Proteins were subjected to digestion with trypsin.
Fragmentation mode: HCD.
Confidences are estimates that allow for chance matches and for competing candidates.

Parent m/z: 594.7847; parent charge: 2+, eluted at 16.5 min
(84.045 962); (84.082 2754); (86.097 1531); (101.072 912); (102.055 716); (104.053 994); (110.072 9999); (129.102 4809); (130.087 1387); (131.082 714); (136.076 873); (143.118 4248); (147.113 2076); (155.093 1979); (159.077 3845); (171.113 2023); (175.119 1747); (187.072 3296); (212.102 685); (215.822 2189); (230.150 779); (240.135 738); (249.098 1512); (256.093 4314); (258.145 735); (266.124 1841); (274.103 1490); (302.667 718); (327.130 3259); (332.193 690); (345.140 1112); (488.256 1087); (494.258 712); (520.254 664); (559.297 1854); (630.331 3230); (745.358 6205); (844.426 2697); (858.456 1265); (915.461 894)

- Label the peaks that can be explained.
  * 84.045 = immonium Q-NH3
* 101.072 = immonium Q
* 143.118 = int(AV-CO)
* 159.077 = a2
* 171.113 = int(AV)
* 175.119 = y1
* 187.072 = b2
* 240.135 = int(SAV-H2O)
* 256.093 = b3-H2O
* 258.145 = int(SAV)
* 274.103 = b3
* 327.130 = b4-H2O
* 345.140 = b4
* 488.256 = y4
* 559.297 = y5
* 630.331 = y6
* 745.358 = y7
* 844.426 = y8
* 915.461 = y9

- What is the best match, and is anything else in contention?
  DASAVDAAQNAR (prob. 99%)

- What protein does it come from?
  Heterolocus tagous nuclear ribonucleoprotein A1 (EmuJ_000807100, A0A068Y6U5), residues 63 to 74.